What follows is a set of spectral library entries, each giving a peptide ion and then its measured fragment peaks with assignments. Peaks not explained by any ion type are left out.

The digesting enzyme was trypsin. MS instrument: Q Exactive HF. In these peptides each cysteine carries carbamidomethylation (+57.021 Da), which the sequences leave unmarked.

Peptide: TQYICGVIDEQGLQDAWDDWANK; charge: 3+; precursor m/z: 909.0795
229.118 <22> <ID internal>, 230.113 <100> <b(2)>, 244.093 <22> <QD internal>, 245.075 <23> <DE internal>, 261.155 <45> <y(2)>,
317.126 <40> <CGV internal>, 332.192 <41> <y(3)>, 393.176 <76> <b(3)>, 488.173 <17> <DAWD internal>, 518.271 <48> <y(4)>,
633.298 <34> <y(5)>, 748.329 <50> <y(6)>, 822.377 <33> <b(7)>, 934.398 <44> <y(7)>, 1005.439 <36> <y(8)>,
1120.461 <43> <y(9)>, 1231.501 <26> <y(10)-NH3>, 1248.538 <23> <y(10)>
Confidence: 99%

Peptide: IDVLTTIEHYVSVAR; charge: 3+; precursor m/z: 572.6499
136.076 <43> <Y immonium>, 175.118 <50> <y(1)>, 185.092 <15> <TT-H2O internal>, 185.165 <32> <VL-CO internal>, 187.108 <31> <VS internal>,
187.144 <33> <LT-CO internal>, 197.129 <15> <LT-H2O internal>, 201.123 <77> <a(2)>, 203.102 <16> <TT internal>, 213.159 <17> <VL internal>,
215.102 <43> <DV internal>, 215.139 <18> <LT internal>, 229.117 <100> <b(2)>, 328.186 <37> <b(3)>, 416.224 <14> <y(7) 2+>,
432.255 <45> <y(4)>, 531.323 <37> <y(5)>, 638.335 <37> <y(11) 2+>, 694.387 <85> <y(6)>, 831.444 <90> <y(7)>,
960.495 <84> <y(8)>, 1073.576 <38> <y(9)>, 1174.618 <19> <y(10)>
Confidence: 99%

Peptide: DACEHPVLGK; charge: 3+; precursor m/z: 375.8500
84.045 <11> <E-H2O immonium>, 84.081 <76> <K-NH3 immonium>, 86.097 <92> <L/I immonium>, 88.040 <55> <a(1)>, 102.056 <6> <E immonium>,
110.072 <78> <H immonium>, 129.102 <100> <y(1)-H2O>, 130.087 <31> <y(1)-NH3>, 133.043 <18> <C(cam) immonium>, 147.113 <41> <y(1)>,
159.076 <90> <a(2)>, 169.061 <6> <b(2)-H2O>, 169.134 <20> <PV-CO internal>, 186.123 <13> <y(2)-H2O>, 187.072 <15> <b(2)>,
187.108 <5> <y(2)-NH3>, 197.129 <23> <PV internal>, 204.134 <43> <y(2)>, 249.098 <16> <EH-H2O internal>, 257.173 <13> <y(5) 2+>,
267.107 <10> <EH internal>, 317.218 <40> <y(3)>, 325.701 <6> <y(6) 2+>, 416.288 <6> <y(4)>, 427.138 <15> <CEH internal>,
513.339 <46> <y(5)>
Confidence: 99%